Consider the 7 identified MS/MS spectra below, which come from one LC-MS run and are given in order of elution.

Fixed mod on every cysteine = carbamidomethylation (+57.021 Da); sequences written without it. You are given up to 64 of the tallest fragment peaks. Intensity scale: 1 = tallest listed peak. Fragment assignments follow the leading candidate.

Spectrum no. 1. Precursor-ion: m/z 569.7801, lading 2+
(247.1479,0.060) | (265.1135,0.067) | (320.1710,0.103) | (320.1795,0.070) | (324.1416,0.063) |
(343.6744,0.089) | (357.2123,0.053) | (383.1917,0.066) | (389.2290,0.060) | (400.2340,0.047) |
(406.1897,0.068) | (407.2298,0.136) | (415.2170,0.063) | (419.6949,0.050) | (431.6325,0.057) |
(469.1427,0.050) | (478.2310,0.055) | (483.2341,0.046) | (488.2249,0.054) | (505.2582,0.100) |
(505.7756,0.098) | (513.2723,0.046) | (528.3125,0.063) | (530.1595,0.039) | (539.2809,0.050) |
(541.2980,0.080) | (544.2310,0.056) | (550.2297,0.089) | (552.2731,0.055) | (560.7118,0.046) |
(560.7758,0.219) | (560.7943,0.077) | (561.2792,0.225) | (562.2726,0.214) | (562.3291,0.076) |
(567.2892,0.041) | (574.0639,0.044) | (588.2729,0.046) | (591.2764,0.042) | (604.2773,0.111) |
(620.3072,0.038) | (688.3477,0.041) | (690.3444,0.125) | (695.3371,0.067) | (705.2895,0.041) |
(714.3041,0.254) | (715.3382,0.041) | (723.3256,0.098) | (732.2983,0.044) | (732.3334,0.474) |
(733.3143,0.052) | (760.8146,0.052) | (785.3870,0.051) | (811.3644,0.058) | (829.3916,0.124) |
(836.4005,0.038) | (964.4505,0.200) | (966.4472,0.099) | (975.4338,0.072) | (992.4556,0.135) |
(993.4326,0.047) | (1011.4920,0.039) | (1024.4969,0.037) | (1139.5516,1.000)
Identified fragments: 407.23 is y3 +PYK, 690.34 is y6 +GPE, 505.26 is y8²⁺ +YR, 732.33 is b6, 829.39 is b7 +P, 992.46 is b8 +Y, 415.22 is y7-NH3²⁺, 488.22 is b4-H2O, 811.36 is b7-H2O, 406.19 is b7-H2O²⁺, 975.43 is b8-NH3, 265.11 is a2, 964.45 is a8, 560.78 is precursor-H2O²⁺, 561.28 is precursor-H2O²⁺ 13C
Interpretation: EYRGPEPYK (firm, 99%)
Chemical formula: C52H75N13O16
Monoisotopic mass: 1137.5455 Da

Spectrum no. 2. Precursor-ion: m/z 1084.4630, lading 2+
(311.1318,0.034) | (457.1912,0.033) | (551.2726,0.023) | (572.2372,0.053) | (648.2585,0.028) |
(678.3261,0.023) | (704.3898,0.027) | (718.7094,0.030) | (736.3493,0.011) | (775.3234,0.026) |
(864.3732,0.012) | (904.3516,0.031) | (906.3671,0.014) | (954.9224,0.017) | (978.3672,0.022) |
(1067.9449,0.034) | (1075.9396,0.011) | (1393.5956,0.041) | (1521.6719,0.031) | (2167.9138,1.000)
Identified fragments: 678.33 is y6, 864.37 is y8 +EG, 1393.60 is y13, 1521.67 is y14 +Q, 954.92 is y18²⁺, 775.32 is b7, 904.35 is b8 +E, 572.24 is b5-H2O, 1075.94 is precursor-NH3²⁺, 2167.91 is precursor
Interpretation: MQQAMGQEGQSQEGQSQGMK (good, 90%)
Chemical formula: C83H138N28O34S3
Monoisotopic mass: 2166.9092 Da

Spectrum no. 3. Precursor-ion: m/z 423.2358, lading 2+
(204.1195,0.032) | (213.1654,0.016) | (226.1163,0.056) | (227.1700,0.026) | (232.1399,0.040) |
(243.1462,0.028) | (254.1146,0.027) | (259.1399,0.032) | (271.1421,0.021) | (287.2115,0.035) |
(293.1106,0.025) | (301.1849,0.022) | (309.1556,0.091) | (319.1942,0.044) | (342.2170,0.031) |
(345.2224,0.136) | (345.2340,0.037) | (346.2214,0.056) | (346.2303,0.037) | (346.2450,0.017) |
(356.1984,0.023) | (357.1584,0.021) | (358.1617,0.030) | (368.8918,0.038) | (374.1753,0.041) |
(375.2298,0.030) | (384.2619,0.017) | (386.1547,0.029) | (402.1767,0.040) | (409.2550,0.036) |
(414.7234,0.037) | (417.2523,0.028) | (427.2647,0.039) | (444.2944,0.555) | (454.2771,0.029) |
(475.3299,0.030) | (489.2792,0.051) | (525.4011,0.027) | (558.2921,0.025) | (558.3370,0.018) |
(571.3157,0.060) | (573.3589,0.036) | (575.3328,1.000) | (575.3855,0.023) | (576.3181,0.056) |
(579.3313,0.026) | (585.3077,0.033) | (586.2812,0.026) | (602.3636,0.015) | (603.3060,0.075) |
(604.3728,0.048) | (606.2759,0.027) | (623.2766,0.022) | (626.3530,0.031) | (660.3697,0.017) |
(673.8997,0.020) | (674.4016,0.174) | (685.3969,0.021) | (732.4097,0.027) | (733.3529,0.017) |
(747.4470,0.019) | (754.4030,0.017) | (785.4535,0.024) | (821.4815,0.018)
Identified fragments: 232.14 is y2 +GR, 345.22 is y3 +I, 444.29 is y4 +V, 575.33 is y5 +M, 674.40 is y6 +V, 271.14 is b3 +GNV, 402.18 is b4 +M, 427.26 is y4-NH3, 254.11 is b3-NH3, 243.15 is a3, 414.72 is precursor-NH3²⁺
Interpretation: GNVMVIGR (firm, 99%)
Chemical formula: C35H64N12O10S
Monoisotopic mass: 844.4589 Da

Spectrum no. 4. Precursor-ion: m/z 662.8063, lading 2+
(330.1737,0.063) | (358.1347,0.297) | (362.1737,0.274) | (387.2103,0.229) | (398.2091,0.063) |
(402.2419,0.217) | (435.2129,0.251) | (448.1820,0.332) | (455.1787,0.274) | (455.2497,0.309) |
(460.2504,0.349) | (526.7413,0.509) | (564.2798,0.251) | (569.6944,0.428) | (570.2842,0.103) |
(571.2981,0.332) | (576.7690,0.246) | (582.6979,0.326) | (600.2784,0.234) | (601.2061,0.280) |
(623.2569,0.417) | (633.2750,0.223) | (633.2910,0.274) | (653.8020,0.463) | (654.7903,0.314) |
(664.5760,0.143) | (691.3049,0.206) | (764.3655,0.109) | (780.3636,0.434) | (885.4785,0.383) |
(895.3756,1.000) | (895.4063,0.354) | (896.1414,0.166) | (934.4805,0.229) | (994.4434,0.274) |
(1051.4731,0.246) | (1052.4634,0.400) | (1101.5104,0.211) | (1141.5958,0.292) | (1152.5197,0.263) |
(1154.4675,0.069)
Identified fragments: 633.29 is y5, 780.36 is y6 +F, 895.38 is y7 +D, 994.44 is y8 +V, 1051.47 is y9 +G, 1152.52 is y10 +T, 576.77 is y10²⁺, 653.80 is precursor-H2O²⁺, 362.17 is int VDF
Interpretation: TATGVDFAEEER (firm, 99%)
Chemical formula: C55H85N15O23
Monoisotopic mass: 1323.5943 Da

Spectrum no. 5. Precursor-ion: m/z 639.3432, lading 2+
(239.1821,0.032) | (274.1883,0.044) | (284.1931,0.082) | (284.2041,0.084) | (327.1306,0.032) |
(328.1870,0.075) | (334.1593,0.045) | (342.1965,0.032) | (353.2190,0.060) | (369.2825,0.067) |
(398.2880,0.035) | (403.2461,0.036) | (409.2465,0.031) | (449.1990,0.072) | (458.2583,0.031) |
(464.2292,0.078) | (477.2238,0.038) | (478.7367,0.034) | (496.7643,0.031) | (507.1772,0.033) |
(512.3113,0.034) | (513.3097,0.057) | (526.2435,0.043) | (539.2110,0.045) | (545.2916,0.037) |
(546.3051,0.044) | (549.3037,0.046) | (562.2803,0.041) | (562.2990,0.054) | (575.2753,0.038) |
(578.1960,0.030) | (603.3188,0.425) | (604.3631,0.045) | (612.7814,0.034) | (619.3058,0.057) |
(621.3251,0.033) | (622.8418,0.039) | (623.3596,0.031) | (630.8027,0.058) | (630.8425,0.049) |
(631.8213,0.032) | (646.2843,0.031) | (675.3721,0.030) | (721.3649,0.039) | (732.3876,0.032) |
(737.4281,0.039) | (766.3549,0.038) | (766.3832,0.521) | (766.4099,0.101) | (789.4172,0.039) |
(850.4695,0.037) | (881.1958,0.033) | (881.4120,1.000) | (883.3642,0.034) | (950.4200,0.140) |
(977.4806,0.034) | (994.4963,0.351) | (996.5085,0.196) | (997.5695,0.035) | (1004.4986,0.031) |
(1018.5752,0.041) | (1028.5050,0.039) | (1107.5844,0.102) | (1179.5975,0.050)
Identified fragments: 546.31 is y5, 603.32 is y6 +G, 766.38 is y7 +Y, 881.41 is y8 +D, 994.50 is y9 +I, 1107.58 is y10 +I, 284.19 is b3 +VAI, 512.31 is b5 +ID, 675.37 is b6 +Y, 732.39 is b7 +G, 977.48 is y9-NH3, 545.29 is y10-H2O²⁺, 630.84 is precursor-NH3²⁺
Interpretation: VAIIDYGSGNLR (firm, 99%)
Chemical formula: C56H92N16O18
Monoisotopic mass: 1276.6776 Da

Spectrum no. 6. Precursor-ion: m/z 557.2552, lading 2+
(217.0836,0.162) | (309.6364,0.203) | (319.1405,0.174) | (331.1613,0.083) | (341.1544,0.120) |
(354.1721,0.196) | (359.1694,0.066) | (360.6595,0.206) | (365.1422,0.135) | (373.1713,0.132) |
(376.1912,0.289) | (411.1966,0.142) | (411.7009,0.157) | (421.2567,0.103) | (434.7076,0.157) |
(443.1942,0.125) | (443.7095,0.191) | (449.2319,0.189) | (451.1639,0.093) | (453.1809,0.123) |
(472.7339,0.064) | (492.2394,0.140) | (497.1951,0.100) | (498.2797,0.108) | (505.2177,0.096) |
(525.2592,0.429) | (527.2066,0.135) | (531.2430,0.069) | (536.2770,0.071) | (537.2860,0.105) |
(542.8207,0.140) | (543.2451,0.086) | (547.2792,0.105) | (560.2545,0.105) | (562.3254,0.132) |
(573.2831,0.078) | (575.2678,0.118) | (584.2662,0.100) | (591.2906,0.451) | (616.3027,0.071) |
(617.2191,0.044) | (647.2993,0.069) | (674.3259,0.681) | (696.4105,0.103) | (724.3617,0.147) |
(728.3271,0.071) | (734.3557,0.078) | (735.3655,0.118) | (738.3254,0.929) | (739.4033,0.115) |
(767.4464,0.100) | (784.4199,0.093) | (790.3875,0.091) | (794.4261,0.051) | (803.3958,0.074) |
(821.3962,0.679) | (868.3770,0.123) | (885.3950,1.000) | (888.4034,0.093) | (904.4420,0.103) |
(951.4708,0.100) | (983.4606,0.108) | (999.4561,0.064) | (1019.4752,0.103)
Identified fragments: 591.29 is y4, 738.33 is y5 +M(ox), 885.40 is y6 +F, 376.19 is b3 +DLF, 573.28 is y4-H2O, 674.33 is y5-CH4SO, 360.66 is y5-H2O²⁺, 821.40 is y6-CH4SO, 505.22 is b4-H2O, 525.26 is precursor-CH4SO²⁺
Interpretation: DLFM(ox)ETWR (good, 90%)
Chemical formula: C50H72N12O15S
Monoisotopic mass: 1112.4961 Da

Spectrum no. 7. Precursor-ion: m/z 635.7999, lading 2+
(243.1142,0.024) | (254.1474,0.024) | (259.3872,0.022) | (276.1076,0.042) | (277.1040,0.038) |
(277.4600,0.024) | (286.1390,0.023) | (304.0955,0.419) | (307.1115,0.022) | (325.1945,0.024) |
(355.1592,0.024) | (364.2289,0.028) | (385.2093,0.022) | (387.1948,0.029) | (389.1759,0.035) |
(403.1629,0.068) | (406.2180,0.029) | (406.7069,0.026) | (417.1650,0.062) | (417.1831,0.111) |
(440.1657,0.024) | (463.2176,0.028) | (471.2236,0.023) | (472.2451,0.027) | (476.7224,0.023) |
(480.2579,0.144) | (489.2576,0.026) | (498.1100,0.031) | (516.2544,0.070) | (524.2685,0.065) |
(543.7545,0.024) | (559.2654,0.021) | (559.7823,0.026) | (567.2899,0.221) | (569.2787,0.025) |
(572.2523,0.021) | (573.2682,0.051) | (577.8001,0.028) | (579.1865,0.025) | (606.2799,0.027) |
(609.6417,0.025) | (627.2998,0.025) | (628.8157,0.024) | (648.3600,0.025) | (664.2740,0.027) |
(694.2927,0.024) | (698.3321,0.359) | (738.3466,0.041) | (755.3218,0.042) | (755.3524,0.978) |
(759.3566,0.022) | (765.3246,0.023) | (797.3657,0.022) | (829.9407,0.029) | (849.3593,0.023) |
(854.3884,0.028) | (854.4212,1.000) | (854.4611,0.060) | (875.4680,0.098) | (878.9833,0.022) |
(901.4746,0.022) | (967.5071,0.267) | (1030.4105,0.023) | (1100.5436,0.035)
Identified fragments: 480.26 is y4, 567.29 is y5 +S, 698.33 is y6 +M, 755.35 is y7 +G, 854.42 is y8 +V, 967.51 is y9 +I, 304.10 is b3 +DGM, 417.18 is b4 +I, 516.25 is b5 +V, 573.27 is b6 +G, 569.28 is y11-H2O²⁺
Interpretation: DGMIVGMSGFTR (firm, 99%)
Chemical formula: C53H87N15O17S2
Monoisotopic mass: 1269.5846 Da

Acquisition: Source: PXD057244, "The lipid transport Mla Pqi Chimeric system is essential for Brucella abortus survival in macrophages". The sample analysed here came from Brucella abortus. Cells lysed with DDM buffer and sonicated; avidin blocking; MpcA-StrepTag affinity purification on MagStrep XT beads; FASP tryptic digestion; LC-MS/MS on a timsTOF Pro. Recorded for this sample: material: cell lysate; extract: Strep-tag affinity pull-down of MpcA (MagStrep XT beads). Proteins were digested with trypsin. What were the spectra measured on? timsTOF Pro.